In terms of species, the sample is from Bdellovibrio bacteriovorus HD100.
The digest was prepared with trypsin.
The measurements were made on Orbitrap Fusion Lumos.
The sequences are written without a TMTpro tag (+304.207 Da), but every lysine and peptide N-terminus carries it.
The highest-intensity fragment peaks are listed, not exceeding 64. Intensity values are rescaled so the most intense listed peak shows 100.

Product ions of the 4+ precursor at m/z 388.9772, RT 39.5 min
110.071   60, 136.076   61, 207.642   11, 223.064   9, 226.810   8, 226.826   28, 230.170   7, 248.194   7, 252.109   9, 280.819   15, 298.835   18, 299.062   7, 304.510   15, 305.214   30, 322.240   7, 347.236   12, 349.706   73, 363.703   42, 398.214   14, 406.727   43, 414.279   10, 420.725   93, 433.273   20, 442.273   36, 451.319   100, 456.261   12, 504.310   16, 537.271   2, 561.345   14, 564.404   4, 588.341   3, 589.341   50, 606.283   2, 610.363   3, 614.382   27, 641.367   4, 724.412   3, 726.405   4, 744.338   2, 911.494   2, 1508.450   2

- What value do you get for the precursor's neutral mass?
  1551.880 Da, found by subtracting 1.00728 from the m/z and multiplying the difference by 4.

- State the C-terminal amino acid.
  Lysine, i.e. K.

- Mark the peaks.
  110.07 (Imm-H), 136.08 (Imm-Y), 252.11 (HN internal), 280.82 (b4+++), 305.21 (tag ion), 363.70 (b3++), 414.28 (a1+), 420.73 (b4++), 442.27 (b1+), 451.32 (y1+), 561.35 (a2+), 589.34 (b2+), 614.38 (y2+), 726.41 (b3+)

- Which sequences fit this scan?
  HFHNVYK
How sure: 0.99

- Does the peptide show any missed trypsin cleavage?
  No site was missed.

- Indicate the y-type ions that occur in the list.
  y1 and y2.